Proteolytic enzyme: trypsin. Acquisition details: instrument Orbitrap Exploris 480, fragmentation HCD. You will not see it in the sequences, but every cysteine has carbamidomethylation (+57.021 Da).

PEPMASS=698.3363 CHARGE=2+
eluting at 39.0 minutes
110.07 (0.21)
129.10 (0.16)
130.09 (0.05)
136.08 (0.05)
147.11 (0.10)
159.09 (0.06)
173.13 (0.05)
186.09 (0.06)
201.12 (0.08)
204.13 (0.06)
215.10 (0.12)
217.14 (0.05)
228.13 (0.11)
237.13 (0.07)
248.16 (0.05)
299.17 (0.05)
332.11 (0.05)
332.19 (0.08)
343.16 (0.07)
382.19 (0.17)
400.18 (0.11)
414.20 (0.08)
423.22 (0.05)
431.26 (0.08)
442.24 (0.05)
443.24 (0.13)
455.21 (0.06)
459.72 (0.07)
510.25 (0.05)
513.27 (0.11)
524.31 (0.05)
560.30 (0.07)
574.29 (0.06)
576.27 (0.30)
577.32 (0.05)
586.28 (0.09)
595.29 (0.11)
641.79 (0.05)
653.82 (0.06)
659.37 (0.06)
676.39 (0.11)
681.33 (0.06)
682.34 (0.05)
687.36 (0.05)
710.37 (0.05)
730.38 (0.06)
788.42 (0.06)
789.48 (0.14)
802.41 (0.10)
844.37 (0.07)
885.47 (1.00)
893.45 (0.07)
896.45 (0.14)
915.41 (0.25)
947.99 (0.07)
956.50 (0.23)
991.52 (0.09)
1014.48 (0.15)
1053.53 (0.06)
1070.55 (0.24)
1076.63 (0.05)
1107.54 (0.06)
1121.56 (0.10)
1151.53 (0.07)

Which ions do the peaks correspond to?
y(9)++	576.27
y(7)	915.41
immonium H	110.07
b(3)	382.19
y(1)-H2O	129.10
y(8)	1014.48
y(1)	147.11
y(9)	1151.53
y(6)	844.37
y(1)-NH3	130.09
y(10)++	641.79
a(2)	217.14
immonium Y	136.08
y(3)	423.22

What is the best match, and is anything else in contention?
LMHVAYEEFEK [99%]

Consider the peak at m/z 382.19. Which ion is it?
The ion b(3) accounts for m/z 382.19: the first 3 residues (LMH), charge 1+.

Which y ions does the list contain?
y1, y3, y6, y7, y8, y9 and y10.

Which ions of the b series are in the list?
b3.

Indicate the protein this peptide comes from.
Cytoplasmic dynein 1 heavy chain 1 (Dync1h1, Q9JHU4), residues 399 to 409.